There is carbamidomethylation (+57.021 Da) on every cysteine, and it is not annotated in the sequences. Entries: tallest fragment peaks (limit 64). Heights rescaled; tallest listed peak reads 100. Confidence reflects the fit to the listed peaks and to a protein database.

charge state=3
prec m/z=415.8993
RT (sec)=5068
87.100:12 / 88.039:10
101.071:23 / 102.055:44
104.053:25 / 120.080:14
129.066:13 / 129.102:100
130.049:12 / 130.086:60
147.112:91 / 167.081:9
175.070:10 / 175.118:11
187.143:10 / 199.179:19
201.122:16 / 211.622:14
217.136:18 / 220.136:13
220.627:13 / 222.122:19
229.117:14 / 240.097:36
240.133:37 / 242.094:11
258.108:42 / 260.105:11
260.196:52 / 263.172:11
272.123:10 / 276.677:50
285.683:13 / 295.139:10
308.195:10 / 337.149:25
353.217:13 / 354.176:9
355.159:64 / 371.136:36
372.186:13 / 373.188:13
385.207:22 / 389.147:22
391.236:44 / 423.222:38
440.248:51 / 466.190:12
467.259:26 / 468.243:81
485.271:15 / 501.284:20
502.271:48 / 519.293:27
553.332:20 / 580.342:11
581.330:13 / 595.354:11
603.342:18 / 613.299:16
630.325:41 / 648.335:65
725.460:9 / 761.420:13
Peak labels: 88.039 is imm(D), 101.071 is a1, 102.055 is imm(E), 104.053 is imm(M), 120.080 is b2-H2O²⁺, 129.102 is y1-H2O, 130.086 is y1-NH3, 147.112 is y1, 201.122 is internal DL-CO, 229.117 is internal DL, 240.097 is internal EQ-H2O, 240.133 is b2-NH3, 258.108 is internal EQ, 260.105 is internal QM, 260.196 is y2, 354.176 is b3-H2O, 355.159 is b3-NH3, 371.136 is internal EQM-H2O, 372.186 is b3, 373.188 is internal QML, 389.147 is internal EQM, 391.236 is y3, 467.259 is b4-H2O, 468.243 is b4-NH3, 485.271 is b4, 501.284 is y4-H2O, 502.271 is y4-NH3, 519.293 is y4, 580.342 is b5-H2O, 581.330 is b5-NH3, 630.325 is y5-H2O, 648.335 is y5, 761.420 is y6
Potential peptides:
1. QKDLLEQMLK - 99%
Modified residues: none
Elemental formula: C54H96N14O17S
Error: -3.0 ppm
Share of listed intensity explained: 69%
Cleavages seen: 7 of 9
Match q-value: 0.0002
Protein match: TraB domain-containing protein (MEDL_27325, A0A8S3RWN0)
Taxon: Mytilus edulis
Measured neutral mass: 1244.676 Da

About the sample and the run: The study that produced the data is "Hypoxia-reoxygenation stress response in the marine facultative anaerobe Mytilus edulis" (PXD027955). Derived from Mytilus edulis. The sample: material: digestive gland mitochondria; extract: phosphoprotein enrichment; treatment: hypoxia-reoxygenation (10 min anoxia, 15 min reoxygenation). Protease used: trypsin. Instrument: Q Exactive.